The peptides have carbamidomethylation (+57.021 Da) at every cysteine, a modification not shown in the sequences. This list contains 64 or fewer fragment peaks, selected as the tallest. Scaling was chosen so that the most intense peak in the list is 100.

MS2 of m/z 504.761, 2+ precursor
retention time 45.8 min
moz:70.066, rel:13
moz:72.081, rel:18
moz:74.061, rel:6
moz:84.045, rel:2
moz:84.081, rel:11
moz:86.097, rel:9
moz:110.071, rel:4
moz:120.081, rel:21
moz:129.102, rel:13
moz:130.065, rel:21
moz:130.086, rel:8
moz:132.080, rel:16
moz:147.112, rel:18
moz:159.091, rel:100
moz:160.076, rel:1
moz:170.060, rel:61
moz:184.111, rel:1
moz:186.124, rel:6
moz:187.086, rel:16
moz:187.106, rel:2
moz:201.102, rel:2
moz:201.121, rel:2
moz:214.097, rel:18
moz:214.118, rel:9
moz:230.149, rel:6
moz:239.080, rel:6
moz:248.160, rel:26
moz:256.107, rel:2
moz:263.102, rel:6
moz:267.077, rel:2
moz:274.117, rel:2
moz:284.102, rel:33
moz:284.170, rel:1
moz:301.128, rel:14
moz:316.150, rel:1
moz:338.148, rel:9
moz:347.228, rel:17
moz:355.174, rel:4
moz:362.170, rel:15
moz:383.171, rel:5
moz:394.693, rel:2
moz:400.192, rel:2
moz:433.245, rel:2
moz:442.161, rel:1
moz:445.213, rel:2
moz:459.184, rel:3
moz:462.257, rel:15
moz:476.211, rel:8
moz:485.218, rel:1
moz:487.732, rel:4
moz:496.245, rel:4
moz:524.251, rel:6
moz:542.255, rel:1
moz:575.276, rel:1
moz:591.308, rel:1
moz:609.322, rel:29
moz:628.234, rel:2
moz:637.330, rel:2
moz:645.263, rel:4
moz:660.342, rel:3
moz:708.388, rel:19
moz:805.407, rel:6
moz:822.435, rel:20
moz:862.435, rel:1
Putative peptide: WNVFDVTK
Probability: 99%
PTMs: none; Monoisotopic mass: 1007.5076 Da; Bond coverage: 7 of 7; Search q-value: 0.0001; Protein's organism: Toxoplasma gondii; Precursor neutral mass: 1007.507 Da
Fragment assignments: [(72.081, "V immonium"), (74.061, "T immonium"), (84.081, "K-NH3 immonium"), (120.081, "F immonium"), (129.102, "y1-H2O"), (130.086, "y1-NH3"), (147.112, "y1"), (159.091, "W immonium"), (186.124, "internal NV-CO"), (201.121, "internal VT"), (214.118, "internal NV"), (230.149, "y2-H2O"), (248.160, "y2"), (263.102, "internal FD"), (284.102, "b2-NH3"), (301.128, "b2"), (316.150, "internal DVT"), (347.228, "y3"), (362.170, "internal VFD"), (383.171, "b3-NH3"), (400.192, "b3"), (462.257, "y4"), (476.211, "internal NVFD"), (496.245, "precursor-NH3(2+)"), (591.308, "y5-H2O"), (609.322, "y5"), (645.263, "b5-NH3"), (708.388, "y6"), (805.407, "y7-NH3"), (822.435, "y7")]

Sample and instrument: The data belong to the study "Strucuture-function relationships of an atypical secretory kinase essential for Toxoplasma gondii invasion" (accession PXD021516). Source organism: Toxoplasma gondii GT1. Enzymatic digestion was performed using trypsin. Spectra from Q Exactive Plus.